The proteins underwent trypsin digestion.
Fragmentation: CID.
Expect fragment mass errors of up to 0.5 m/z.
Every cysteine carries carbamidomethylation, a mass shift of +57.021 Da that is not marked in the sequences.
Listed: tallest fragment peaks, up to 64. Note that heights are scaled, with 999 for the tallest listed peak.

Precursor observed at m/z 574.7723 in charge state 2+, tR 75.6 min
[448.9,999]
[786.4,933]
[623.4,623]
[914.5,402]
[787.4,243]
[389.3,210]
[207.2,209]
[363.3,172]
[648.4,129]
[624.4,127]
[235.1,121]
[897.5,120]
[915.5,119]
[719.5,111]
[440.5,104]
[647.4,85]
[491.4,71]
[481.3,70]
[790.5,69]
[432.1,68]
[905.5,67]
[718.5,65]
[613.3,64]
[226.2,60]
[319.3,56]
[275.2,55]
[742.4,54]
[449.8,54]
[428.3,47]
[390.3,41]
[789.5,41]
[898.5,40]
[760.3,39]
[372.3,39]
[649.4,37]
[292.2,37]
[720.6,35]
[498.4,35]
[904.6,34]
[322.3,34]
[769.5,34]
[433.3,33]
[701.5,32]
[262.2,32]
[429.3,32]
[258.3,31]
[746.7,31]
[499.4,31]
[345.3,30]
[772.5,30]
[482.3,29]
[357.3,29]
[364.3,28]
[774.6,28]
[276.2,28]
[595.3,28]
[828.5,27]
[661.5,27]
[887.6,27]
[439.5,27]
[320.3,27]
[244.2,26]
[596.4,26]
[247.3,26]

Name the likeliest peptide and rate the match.
SFQYSFNQK
How sure: 0.99

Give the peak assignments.
207.2,a2
235.1,b2
258.3,y2-NH3
275.2,y2
345.3,b3-H2O
363.3,b3
364.3,b3 13C
372.3,y3-NH3
389.3,y3
390.3,y3 13C
448.9,y7-H2O++
595.3,b5-H2O
613.3,b5
623.4,y5
624.4,y5 13C
742.4,b6-H2O
760.3,b6
769.5,y6-NH3
786.4,y6
787.4,y6 13C
897.5,y7-NH3
898.5,y7-NH3 13C
914.5,y7
915.5,y7 13C

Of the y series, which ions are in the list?
y2, y3, y5, y6 and y7.